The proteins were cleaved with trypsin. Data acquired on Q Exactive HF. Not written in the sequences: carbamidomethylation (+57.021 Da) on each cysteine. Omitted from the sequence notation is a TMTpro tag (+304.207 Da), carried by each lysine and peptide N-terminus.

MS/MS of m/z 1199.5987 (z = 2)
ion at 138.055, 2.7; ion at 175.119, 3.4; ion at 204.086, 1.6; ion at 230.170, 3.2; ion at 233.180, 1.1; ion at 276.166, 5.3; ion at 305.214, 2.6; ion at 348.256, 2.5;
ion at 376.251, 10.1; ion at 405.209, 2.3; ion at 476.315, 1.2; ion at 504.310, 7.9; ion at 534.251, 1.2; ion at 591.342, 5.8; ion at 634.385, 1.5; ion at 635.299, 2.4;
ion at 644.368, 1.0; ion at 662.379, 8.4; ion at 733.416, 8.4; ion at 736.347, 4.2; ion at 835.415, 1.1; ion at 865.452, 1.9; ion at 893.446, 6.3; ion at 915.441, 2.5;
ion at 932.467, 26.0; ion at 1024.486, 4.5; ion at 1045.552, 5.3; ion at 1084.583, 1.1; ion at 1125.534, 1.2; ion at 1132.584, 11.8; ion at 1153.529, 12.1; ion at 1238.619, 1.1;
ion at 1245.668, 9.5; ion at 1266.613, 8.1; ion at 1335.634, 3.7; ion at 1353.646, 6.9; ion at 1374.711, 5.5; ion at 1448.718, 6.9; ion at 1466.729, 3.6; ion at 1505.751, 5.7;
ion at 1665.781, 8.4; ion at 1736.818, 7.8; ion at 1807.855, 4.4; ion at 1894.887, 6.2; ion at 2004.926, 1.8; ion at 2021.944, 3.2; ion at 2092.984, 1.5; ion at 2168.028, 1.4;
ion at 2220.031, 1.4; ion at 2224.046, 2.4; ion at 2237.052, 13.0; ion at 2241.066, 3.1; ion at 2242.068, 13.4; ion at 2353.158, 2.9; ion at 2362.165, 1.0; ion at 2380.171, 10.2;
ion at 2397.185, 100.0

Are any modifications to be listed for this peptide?
No, nothing to report.

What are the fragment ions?
y1 = 175.119, y2 = 276.166, y3 = 405.209, y4 = 534.251, y5 = 635.299, y6 = 736.347, y7 = 835.415, y8 = 932.467, y9 = 1045.552, y10 = 1132.584, y11 = 1245.668, y12 = 1374.711, y13 = 1505.751, y14 = 1665.781, y15 = 1736.818, y16 = 1807.855, y17 = 1894.887, b1 = 376.251, b2 = 504.310, b3 = 591.342, b4 = 662.379, b5 = 733.416, b6 = 893.446, b7 = 1024.486, b8 = 1153.529, b9 = 1266.613, b10 = 1353.646, b11 = 1466.729, y8-17 = 915.441, y18-18 = 2004.926, b4-18 = 644.368, b10-18 = 1335.634, b11-18 = 1448.718, a1 = 348.256, a2 = 476.315, a4 = 634.385, a6 = 865.452, a8 = 1125.534, a9 = 1238.619, cleaved tag = 305.214

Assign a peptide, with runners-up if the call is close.
- AQSAACMEISLPVTTEETR [99%]

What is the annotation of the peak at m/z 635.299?
m/z 635.299 = y5; the last 5 residues (TEETR), charge 1+.

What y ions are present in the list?
y1, y2, y3, y4, y5, y6, y7, y8, y9, y10, y11, y12, y13, y14, y15, y16 and y17.

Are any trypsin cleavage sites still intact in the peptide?
None.

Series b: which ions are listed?
b1, b2, b3, b4, b5, b6, b7, b8, b9, b10 and b11.